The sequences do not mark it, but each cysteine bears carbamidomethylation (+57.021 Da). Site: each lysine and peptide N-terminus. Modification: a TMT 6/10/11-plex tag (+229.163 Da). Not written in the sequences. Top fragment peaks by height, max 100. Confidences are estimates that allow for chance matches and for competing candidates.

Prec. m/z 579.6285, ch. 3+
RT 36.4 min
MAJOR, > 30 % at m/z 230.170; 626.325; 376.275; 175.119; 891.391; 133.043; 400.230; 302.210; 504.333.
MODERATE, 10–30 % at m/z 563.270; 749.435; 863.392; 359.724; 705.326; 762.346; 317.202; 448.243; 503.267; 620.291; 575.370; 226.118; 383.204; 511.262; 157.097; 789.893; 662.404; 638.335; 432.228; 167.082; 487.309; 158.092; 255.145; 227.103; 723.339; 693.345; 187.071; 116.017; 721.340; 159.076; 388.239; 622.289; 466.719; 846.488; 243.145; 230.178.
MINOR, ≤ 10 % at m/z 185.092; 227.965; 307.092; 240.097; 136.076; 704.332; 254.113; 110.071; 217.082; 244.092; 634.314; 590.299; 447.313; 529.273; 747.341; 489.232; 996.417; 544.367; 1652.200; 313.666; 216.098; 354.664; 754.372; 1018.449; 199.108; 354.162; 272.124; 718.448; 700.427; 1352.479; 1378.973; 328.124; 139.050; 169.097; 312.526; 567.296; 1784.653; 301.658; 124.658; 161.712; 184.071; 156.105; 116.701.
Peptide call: GTDSDGEPSSAQK
Estimated confidence: very high
Close rivals: -
Chemical formula: C65[13C]8H119N17[15N]2O29 | Precursor mass error: +0.4 ppm | Species: Drosophila melanogaster | Measured neutral mass: 1735.864 Da | Stretches of unproven order: G1-T2
Peak assignments: [(376.275, "y1"), (504.333, "y2"), (575.370, "y3"), (662.404, "y4"), (749.435, "y5"), (846.488, "y6"), (388.239, "b2"), (503.267, "b3"), (590.299, "b4"), (705.326, "b5"), (762.346, "b6"), (891.391, "b7"), (487.309, "y2-17"), (863.392, "a7"), (254.113, "internal PSS-18"), (272.124, "internal PSS"), (230.170, "intact tag")]

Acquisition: This one is from Drosophila melanogaster. Recorded for this sample: material: embryos; time: 18-24 h after egg laying; extract: anti-HA immunoprecipitation; mixed conditions: BRWD3-HA IP and Oregon-R control IP, 3 replicates each. The peptides come from proteins digested with trypsin. Run on Orbitrap Fusion, fragmented with HCD.